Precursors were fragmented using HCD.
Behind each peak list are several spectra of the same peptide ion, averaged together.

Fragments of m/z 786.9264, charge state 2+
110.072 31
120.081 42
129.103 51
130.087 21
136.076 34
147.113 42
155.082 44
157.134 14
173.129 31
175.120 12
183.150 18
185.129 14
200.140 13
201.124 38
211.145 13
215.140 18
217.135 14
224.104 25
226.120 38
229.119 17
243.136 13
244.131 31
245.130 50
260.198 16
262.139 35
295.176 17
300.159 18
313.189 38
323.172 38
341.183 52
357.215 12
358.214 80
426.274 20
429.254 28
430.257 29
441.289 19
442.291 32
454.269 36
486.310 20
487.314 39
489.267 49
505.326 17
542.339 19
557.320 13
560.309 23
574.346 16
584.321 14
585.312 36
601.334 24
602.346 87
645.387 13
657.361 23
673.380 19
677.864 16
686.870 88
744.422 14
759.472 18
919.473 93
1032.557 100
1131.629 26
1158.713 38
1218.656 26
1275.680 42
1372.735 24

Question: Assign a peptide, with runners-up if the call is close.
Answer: LSPGSVLMWLNIDK
Certainty: 99%

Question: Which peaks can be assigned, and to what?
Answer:
147.113,y1
262.139,y2
489.267,y4
919.473,y7
1032.557,y8
1131.629,y9
1218.656,y10
1275.680,y11
1372.735,y12
686.870,y12^2
201.124,b2
129.103,y1-18
130.087,y1-17
244.131,y2-18
357.215,y3-18
677.864,y12-18^2
173.129,a2
155.082,int PG
217.135,int LM-28
229.119,int ID
245.130,int LM
341.183,int PGSV
454.269,int PGSVL
585.312,int PGSVLM